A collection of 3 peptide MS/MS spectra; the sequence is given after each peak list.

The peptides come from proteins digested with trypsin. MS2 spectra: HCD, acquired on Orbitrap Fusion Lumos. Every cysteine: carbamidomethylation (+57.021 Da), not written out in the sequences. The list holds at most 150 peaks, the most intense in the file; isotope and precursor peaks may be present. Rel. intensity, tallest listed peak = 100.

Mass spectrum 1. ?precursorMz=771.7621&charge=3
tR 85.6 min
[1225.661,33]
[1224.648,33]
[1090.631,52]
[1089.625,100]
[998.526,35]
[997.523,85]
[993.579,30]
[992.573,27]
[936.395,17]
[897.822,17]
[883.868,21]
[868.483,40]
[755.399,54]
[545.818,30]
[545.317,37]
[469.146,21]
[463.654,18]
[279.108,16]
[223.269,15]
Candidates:
- RLGIEEGIELNPPLFDLFLK 90%
Precursor neutral mass: 2312.264 Da
Annotated peaks: y8 (992.57), y9 (1089.63), y9 2+ (545.32), b7 (755.40), b8 (868.48), b9 (997.52), b11 (1224.65), y9 2+ isotope (545.82), y8 isotope (993.58), b9 isotope (998.53), y9 isotope (1090.63), b11 isotope (1225.66)

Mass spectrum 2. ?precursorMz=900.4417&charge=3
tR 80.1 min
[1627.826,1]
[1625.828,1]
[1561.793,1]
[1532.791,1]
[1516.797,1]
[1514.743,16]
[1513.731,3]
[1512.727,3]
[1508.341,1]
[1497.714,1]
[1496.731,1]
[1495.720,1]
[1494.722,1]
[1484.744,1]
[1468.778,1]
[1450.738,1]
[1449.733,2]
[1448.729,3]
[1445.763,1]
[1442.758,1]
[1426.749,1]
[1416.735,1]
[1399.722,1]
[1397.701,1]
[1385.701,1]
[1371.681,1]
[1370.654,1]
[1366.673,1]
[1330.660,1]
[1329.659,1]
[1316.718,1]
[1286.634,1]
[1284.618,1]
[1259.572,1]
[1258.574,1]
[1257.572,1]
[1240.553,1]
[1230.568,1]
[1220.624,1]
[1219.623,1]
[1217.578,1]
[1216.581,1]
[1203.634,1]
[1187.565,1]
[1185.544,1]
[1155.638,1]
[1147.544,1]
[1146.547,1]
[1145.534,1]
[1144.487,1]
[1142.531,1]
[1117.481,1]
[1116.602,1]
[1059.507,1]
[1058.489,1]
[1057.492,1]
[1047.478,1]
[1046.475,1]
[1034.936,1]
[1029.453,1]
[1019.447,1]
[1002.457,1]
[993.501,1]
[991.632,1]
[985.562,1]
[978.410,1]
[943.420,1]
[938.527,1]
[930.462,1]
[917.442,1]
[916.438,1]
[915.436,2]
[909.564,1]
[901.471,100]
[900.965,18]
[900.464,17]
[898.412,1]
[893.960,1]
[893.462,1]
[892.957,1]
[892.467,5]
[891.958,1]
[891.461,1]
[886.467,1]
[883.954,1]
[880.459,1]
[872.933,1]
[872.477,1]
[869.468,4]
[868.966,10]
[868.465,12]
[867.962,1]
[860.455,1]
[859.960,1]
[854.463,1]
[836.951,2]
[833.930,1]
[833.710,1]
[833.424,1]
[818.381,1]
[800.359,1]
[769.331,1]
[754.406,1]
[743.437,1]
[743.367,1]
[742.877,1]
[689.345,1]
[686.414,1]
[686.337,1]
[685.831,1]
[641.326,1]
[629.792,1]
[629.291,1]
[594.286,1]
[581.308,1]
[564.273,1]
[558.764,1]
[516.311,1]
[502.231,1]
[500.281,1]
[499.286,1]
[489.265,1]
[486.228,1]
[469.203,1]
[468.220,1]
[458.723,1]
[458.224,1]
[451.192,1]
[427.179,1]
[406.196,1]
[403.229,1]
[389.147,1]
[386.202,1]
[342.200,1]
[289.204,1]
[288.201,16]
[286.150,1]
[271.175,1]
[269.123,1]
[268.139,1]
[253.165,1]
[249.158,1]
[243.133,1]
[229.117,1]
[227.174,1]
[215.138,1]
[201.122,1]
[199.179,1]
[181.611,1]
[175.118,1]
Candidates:
- DLLCDPQTSGGLLLAVMPEAENEVK 90%
Precursor neutral mass: 2698.303 Da
Annotated peaks: y4 (489.27), y6 (689.35), y7 (818.38), y8 (915.44), y8 2+ (458.22), y9 (1046.48), y10 (1145.53), y11 (1216.58), y12 (1329.66), y13 (1442.76), y19 2+ (993.50), b2 (229.12), b3 (342.20), b4 (502.23), b8 (943.42), b11 (1144.49), b12 (1257.57), b13 (1370.65), y8-NH3 (898.41), y9-NH3 (1029.45), y10-H2O 2+ (564.27), b12-NH3 (1240.55), a2 (201.12), y8 2+ isotope (458.72), y8 isotope (916.44), y8 2nd isotope (917.44), y9 isotope (1047.48), y10 isotope (1146.55), y10 2nd isotope (1147.54), y11 isotope (1217.58), b12 isotope (1258.57), b12 2nd isotope (1259.57), y12 isotope (1330.66)

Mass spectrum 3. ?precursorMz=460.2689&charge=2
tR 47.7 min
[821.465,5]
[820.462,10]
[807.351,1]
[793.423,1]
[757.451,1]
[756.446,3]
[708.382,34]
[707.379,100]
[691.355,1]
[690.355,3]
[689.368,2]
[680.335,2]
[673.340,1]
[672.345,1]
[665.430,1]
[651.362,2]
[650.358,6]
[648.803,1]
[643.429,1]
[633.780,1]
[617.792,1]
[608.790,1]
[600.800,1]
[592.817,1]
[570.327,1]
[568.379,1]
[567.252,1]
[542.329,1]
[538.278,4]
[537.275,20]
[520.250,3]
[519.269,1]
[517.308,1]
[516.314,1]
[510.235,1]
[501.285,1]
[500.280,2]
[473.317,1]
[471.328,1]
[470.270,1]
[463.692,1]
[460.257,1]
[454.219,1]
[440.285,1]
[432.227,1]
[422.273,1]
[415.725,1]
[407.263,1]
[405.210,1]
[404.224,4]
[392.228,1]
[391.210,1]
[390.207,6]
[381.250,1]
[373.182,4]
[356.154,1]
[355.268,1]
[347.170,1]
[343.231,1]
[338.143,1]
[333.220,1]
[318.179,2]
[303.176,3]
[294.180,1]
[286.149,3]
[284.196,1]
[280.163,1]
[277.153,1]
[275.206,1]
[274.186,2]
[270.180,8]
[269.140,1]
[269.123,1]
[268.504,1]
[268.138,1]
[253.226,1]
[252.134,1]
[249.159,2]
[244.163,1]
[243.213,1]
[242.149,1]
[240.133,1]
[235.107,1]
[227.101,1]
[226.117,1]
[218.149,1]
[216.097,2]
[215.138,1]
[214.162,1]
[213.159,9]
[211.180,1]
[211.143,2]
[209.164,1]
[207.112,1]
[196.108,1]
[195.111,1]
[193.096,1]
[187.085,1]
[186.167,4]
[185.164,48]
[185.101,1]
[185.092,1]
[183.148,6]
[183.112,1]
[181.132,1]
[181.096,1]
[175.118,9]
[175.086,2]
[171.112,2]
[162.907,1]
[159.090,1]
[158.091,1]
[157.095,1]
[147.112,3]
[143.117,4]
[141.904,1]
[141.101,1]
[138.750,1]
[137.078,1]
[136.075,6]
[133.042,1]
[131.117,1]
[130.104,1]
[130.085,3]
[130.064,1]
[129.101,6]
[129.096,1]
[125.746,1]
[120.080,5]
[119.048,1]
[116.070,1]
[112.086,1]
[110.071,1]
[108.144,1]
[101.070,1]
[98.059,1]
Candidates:
- VIGLFSQR 99%
Precursor neutral mass: 918.523 Da
Annotated peaks: y1 (175.12), y2 (303.18), y3 (390.21), y4 (537.28), y5 (650.36), y6 (707.38), y7 (820.46), b2 (213.16), b3 (270.18), y1-NH3 (158.09), y2-NH3 (286.15), y3-NH3 (373.18), y4-H2O (519.27), y4-NH3 (520.25), y6-H2O (689.37), y6-NH3 (690.36), a2 (185.16), int(IG-CO) (143.12), int(IG) (171.11), int(FS-CO) (207.11), int(SQ) (216.10), int(FS) (235.11), int(IGL) (284.20), int(GLF) (318.18), int(GLFS) (405.21), Q immonium (101.07), R-NH3 immonium (112.09), F immonium (120.08), a2 isotope (186.17), b2 isotope (214.16), y3 isotope (391.21), y4 isotope (538.28), y5 isotope (651.36), y6-NH3 isotope (691.36), y6 isotope (708.38), y7 isotope (821.47)